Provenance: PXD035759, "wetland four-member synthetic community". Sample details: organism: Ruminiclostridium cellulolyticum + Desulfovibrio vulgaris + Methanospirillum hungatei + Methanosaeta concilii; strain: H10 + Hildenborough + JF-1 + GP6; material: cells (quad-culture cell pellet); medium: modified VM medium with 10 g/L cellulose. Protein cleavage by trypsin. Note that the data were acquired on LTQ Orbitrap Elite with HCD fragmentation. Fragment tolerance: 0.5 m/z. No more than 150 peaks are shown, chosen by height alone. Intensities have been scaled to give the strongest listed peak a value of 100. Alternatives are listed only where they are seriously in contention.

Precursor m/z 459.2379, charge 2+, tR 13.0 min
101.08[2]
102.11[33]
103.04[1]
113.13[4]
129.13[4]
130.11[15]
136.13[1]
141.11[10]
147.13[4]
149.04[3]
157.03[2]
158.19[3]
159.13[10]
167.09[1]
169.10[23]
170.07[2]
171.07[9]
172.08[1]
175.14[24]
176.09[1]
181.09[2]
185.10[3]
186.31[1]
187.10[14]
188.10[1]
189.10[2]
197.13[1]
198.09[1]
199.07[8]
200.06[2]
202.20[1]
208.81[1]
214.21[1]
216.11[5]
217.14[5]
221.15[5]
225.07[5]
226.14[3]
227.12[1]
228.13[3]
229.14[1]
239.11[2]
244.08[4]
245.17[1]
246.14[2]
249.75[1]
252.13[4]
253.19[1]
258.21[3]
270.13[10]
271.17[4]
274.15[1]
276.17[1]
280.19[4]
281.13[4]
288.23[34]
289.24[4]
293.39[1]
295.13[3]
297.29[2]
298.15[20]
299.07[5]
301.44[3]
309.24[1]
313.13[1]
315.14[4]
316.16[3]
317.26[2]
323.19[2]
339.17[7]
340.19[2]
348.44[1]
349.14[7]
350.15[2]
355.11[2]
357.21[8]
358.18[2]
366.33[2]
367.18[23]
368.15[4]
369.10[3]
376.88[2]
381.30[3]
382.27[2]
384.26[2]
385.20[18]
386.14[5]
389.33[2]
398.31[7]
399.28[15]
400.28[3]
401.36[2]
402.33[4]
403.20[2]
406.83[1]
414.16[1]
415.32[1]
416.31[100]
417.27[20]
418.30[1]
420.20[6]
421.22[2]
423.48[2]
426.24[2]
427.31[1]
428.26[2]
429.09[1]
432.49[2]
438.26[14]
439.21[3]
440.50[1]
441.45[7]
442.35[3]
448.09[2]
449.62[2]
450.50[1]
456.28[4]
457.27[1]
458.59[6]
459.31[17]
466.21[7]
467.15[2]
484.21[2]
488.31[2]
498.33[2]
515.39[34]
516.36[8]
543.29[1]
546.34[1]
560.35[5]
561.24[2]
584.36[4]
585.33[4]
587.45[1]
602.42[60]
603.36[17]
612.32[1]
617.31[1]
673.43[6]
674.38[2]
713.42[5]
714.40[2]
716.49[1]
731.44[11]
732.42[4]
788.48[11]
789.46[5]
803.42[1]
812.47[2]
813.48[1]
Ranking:
* EGESVQLR - 0.99
Modified residues: none
Calculated mass: 916.4614 Da
Share of listed intensity explained: 55%
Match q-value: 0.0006
Protein: PA14 domain protein (Ccel_2403, B8I5J7)
Position in protein: 905-912
Neutral mass: 916.461 Da
Assigned peaks:
102.11 a1
159.13 a2
169.10 b2-H2O
175.14 y1
187.10 b2
288.23 y2
298.15 b3-H2O
385.20 b4-H2O
386.14 b4-H2O isotope
398.31 y3-H2O
399.28 y3-NH3
400.28 y3-NH3 isotope
416.31 y3
417.27 y3 isotope
498.33 y4-NH3
515.39 y4
516.36 y4 isotope
584.36 y5-H2O
602.42 y5
603.36 y5 isotope
713.42 y6-H2O
731.44 y6
732.42 y6 isotope
788.48 y7
789.46 y7 isotope